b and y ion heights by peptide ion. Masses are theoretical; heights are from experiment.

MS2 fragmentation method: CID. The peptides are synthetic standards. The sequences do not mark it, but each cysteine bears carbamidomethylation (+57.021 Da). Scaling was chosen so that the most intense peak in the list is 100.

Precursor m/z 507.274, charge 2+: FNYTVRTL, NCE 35
233.150,10 y2; 244.663,16 y4²⁺
262.119,65 b2; 376.719,25 y6²⁺
389.251,32 y3; 391.203,2 b6²⁺
425.182,29 b3; 433.740,11 y7²⁺
441.727,39 b7²⁺; 488.319,44 y4
526.230,9 b4; 589.367,67 y5
625.298,5 b5; 752.430,100 y6
781.399,14 b6; 866.473,7 y7
882.447,6 b7

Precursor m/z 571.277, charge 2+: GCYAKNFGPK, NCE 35
218.059,25 b2; 244.166,19 y2
290.631,2 b5²⁺; 301.187,28 y3
381.123,16 b3; 421.187,2 b7²⁺
448.255,54 y4; 449.697,3 b8²⁺
452.160,16 b4; 462.751,58 y8²⁺
542.766,58 y9²⁺; 562.298,100 y5
690.393,41 y6; 694.298,29 b6
761.430,72 y7; 841.366,28 b7
898.388,20 b8; 924.494,87 y8
995.440,3 b9

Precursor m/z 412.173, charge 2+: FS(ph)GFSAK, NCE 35
147.113,4 y1; 218.150,3 y2
305.182,8 y3; 315.074,12 b2
372.096,2 b3; 452.250,4 y4
509.272,25 y5; 519.164,2 b4
606.196,100 b5; 676.270,12 y6
677.233,4 b6

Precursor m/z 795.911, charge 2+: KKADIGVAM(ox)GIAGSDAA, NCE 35
257.197,4 b2; 328.234,2 b3
420.173,4 y5; 443.261,20 b4
491.210,19 y6; 550.810,6 b11²⁺
556.345,22 b5; 586.329,9 b12²⁺
604.294,4 y7; 613.367,7 b6
614.840,6 b13²⁺; 658.356,19 b14²⁺
661.315,15 y8; 712.435,48 b7
715.869,100 b15²⁺; 731.864,4 y16²⁺
751.388,98 b16²⁺; 783.472,17 b8
808.351,7 y9; 879.388,26 y10
930.508,15 b9; 978.456,2 y11
987.529,4 b10; 1035.478,15 y12
1100.613,39 b11; 1148.562,20 y13
1171.650,24 b12; 1228.672,4 b13
1263.589,4 y14; 1334.626,4 y15
1462.721,2 y16

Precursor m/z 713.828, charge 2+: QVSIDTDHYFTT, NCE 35
221.113,8 y2; 228.134,5 b2
315.166,1 b3; 368.182,2 y3
392.169,2 y6²⁺; 428.250,1 b4
448.709,1 b8²⁺; 530.241,9 b9²⁺
531.245,5 y4; 543.277,5 b5
556.748,2 y9²⁺; 600.264,8 y10²⁺
603.775,15 b10²⁺; 649.799,1 y11²⁺
654.299,100 b11²⁺; 668.304,8 y5
759.352,2 b7; 783.331,8 y6
884.378,20 y7; 896.411,5 b8
999.405,34 y8; 1059.474,8 b9
1112.490,8 y9; 1199.521,44 y10
1206.543,31 b10; 1307.590,2 b11

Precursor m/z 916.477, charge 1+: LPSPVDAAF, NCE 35
298.176,3 b3; 423.187,1 y4
494.297,22 b5; 522.256,2 y5
609.324,67 b6; 619.309,82 y6
680.361,47 b7; 706.341,26 y7
751.398,100 b8; 803.393,22 y8

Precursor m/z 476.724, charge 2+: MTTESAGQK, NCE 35
147.113,1 y1; 233.095,33 b2
245.635,2 y5²⁺; 332.193,7 y3
334.143,2 b3; 360.680,9 y7²⁺
403.230,7 y4; 411.204,5 y8²⁺
463.186,13 b4; 490.262,18 y5
550.218,2 b5; 619.305,16 y6
621.255,4 b6; 678.276,2 b7
720.352,100 y7; 806.335,4 b8
821.400,22 y8

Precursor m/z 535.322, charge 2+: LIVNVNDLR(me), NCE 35
189.135,3 y1; 227.175,38 b2
302.219,26 y2; 326.244,12 b3
417.246,4 y3; 422.238,46 y7²⁺
440.287,13 b4; 478.780,5 y8²⁺
531.289,10 y4; 630.357,16 y5
653.398,2 b6; 744.400,47 y6
768.425,6 b7; 843.468,100 y7
881.509,2 b8